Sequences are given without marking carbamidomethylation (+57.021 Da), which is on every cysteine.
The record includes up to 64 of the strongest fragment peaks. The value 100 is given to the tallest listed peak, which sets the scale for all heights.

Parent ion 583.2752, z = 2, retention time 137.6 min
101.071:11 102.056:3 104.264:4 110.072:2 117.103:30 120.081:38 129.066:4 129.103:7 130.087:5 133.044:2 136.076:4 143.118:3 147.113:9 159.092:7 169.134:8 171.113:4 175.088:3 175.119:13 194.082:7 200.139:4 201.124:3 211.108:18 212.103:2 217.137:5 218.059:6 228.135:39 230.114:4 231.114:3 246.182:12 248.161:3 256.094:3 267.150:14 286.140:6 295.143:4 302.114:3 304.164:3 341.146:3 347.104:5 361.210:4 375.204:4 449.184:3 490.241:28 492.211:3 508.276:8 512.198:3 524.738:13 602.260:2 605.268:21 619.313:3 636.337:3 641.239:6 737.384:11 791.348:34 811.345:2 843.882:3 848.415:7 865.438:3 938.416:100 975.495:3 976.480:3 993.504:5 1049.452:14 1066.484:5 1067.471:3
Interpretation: VQFWDWER
Estimated probability: 0.99
PTMs: none; Elemental formula: C56H72N14O14; Calculated mass: 1164.5352 Da; Error: +0.5 ppm; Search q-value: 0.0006; From protein: UTP4 small subunit processome component (UTP4, A0A8V0XWI9); Species: Gallus gallus; Neutral mass: 1164.536 Da; Residues the ladder does not order: none
Marked peaks:
ion	m/z
Q immonium	101.071
E immonium	102.056
F immonium	120.081
W immonium	159.092
y1	175.119
a2	200.139
b2-NH3	211.108
b2	228.135
internal WD	302.114
y2	304.164
b3	375.204
internal FWD	449.184
y3	490.241
y7-H2O^2+	524.738
y4	605.268
y5	791.348
y6	938.416
y7-NH3	1049.452
y7	1066.484
Further peaks fit a co-eluting peptide: FFGCELGAQTQFDVK, 3+, precursor 582.94. Ions: y1 147.113, y2 246.182, b2 295.143, y3 361.210, y4 508.276, b4 512.198, y5 636.337, b5 641.239, y6 737.384, b7 811.345, y7 865.438, y9 993.504

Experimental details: Sample details: organism: Gallus gallus; fraction: high-pH fraction 7. Proteins were digested with trypsin. Acquisition: HCD on Q Exactive.